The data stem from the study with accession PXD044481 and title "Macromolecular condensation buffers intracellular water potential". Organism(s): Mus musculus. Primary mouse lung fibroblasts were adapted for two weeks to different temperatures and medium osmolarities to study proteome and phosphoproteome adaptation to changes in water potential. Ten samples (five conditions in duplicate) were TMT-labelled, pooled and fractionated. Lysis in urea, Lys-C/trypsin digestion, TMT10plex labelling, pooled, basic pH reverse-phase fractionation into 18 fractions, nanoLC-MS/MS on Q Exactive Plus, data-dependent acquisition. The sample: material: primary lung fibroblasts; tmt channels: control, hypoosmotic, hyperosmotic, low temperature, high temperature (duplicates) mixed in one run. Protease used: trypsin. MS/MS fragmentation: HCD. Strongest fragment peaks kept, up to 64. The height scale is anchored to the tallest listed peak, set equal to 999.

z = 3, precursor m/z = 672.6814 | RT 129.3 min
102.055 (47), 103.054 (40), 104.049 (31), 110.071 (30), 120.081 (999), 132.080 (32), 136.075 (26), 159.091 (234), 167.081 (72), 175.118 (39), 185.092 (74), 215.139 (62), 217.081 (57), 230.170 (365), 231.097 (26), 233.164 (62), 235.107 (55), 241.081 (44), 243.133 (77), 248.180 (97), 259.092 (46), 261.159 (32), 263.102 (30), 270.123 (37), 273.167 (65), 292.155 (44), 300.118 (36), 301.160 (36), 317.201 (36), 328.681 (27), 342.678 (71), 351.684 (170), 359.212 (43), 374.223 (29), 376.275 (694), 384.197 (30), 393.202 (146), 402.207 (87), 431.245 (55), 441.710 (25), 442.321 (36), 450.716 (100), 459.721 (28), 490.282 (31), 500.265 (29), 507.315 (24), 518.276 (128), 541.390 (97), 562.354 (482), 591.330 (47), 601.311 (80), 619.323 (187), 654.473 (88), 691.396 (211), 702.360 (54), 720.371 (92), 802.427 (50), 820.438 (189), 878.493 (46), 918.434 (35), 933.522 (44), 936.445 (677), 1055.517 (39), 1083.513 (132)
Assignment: [+229.1629]-SGGSTTTDFLEEWK[+229.1629]
Posterior probability: 99%
Chemical formula: C84[13C]8H140N18[15N]2O30 | Calculated monoisotopic mass: 2015.0253 Da | Explained intensity: 79% | Neutral mass: 2015.022 Da | Residues the ladder does not order: T7-D8
Fragment ions:
F immonium 120.081
y1 376.275
b8 936.445
y2 562.354
tag ion 230.170
W immonium 159.091
y3 691.396
y4 820.438
b5 619.323
b9 1083.513
b4 518.276
b6 720.371
y4-NH3++ 402.207
b5-H2O 601.311
internal LE 243.133
y2-NH3++ 273.167
internal LE-CO 215.139
internal FL-CO 233.164
internal TD 217.081
internal DF-CO 235.107
b3 431.245
b6-H2O 702.360
y4-H2O 802.427
E immonium 102.055
a5 591.330
internal EE 259.092
internal EE-H2O 241.081
y5 933.522
a9 1055.517
b1 317.201
b8-H2O 918.434
internal FL 261.159
a4 490.282
internal DF 263.102
b4-H2O 500.265
b2 374.223
internal EE-CO 231.097